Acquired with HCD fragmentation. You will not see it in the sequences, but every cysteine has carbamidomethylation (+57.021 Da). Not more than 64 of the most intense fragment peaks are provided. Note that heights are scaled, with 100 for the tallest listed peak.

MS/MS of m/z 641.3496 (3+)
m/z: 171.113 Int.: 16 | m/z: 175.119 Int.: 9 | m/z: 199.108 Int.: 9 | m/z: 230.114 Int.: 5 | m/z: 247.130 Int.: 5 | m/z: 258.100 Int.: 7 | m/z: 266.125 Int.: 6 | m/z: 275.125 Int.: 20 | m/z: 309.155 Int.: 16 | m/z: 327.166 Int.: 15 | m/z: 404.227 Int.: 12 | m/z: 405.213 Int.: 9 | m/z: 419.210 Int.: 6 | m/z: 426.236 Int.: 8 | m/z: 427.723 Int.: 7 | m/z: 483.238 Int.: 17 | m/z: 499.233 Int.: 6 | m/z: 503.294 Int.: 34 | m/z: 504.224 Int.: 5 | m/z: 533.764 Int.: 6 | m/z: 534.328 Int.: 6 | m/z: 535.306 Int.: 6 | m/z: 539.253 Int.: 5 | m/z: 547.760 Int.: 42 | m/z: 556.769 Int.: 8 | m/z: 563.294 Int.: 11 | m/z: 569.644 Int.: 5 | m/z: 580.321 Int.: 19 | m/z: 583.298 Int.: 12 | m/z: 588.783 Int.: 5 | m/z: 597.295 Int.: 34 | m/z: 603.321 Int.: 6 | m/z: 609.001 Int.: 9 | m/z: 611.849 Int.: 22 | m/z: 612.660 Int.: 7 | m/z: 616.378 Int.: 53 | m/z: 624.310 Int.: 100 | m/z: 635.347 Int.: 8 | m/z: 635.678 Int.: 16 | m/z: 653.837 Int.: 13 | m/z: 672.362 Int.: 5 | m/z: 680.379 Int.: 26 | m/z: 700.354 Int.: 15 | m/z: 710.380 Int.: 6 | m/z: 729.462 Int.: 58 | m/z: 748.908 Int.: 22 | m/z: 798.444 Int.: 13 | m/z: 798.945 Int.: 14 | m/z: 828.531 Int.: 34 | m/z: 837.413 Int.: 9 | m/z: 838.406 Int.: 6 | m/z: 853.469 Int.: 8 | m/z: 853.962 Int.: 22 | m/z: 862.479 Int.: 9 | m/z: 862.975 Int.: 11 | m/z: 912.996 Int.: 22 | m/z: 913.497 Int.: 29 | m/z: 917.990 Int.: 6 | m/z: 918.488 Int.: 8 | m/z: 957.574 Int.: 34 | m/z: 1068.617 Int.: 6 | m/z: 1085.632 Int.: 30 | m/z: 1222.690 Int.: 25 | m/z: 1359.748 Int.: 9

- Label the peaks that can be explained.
  a2 at 171.11, y1 at 175.12, b2 at 199.11, TQ internal at 230.11, HH-CO internal at 247.13, HQ internal at 266.13, HH internal at 275.13, b3-H2O at 309.16, b3 at 327.17, y3 at 404.23, b7++ at 419.21, b4 at 426.24, b8++ at 483.24, y4 at 503.29, b9++ at 547.76, b5 at 563.29, b10-NH3++ at 588.78, b10++ at 597.30, y15+++ at 609.00, y10++ at 611.85, y5 at 616.38, parent-H2O+++ at 635.35, parent-NH3+++ at 635.68, b11++ at 653.84, a6 at 672.36, y11++ at 680.38, b6 at 700.35, b12++ at 710.38, y6 at 729.46, y12++ at 748.91, y13++ at 798.44, y13++ 13C at 798.95, y7 at 828.53, b7 at 837.41, y14-H2O++ at 853.47, y14-NH3++ at 853.96, y14++ at 862.48, y14++ 13C at 862.98, y15++ at 913.00, y15++ 13C at 913.50, y8 at 957.57, y9 at 1085.63, y10 at 1222.69, y11 at 1359.75

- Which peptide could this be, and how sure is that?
  PTQVHHHQEVILVQTR (0.99)